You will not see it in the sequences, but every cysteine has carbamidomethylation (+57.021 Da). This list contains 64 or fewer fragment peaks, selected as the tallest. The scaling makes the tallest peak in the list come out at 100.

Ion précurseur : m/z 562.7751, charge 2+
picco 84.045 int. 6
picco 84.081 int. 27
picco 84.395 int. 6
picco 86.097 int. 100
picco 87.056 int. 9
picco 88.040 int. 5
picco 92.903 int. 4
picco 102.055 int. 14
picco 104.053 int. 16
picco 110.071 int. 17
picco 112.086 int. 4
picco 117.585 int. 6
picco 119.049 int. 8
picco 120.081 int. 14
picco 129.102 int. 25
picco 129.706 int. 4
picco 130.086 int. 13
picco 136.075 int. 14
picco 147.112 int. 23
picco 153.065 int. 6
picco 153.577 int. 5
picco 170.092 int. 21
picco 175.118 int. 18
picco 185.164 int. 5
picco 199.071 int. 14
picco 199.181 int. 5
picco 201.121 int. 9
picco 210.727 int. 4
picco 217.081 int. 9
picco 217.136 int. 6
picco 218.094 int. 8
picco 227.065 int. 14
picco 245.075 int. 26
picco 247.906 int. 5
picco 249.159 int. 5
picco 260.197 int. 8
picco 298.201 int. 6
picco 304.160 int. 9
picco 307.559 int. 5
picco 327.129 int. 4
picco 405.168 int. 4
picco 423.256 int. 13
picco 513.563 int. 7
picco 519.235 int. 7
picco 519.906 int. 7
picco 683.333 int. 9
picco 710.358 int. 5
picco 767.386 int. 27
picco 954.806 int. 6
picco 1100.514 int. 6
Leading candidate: EDLGGTEYLK, probability 99%
Mods: none | Calculated monoisotopic mass: 1123.5397 Da | Precursor mass error: -3.6 ppm | Cleavages seen: 6 of 9 | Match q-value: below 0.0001 | Protein match: Phosphoribosylformylglycinamidine synthase subunit PurL (purL, A0A0K2G9U4) | Taxon: Nitrospira moscoviensis | Measured neutral mass: 1123.536 Da
Peak assignments: 86.097 imm(L/I); 767.386 y7; 84.081 imm(K-NH3); 245.075 b2; 129.102 y1-H2O; 147.112 y1; 136.075 imm(Y); 102.055 a1; 227.065 b2-H2O; 130.086 y1-NH3; 423.256 y3; 217.081 a2; 260.197 y2; 84.045 imm(E-H2O); 710.358 y6; 88.040 imm(D)

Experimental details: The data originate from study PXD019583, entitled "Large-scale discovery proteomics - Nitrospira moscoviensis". Origin (species): Nitrospira moscoviensis. Conditions of this sample: run type: fraction series; strain: M-1; genome: NZ_CP011801.1; material: cells; medium: NOB mineral salts medium with nitrite; setting: membrane bioreactor, steady state; extract: soluble protein fraction, high pH reversed-phase fractionated; fraction: high pH fraction 8. Proteins were proteolysed with trypsin. Spectra were acquired on Q Exactive.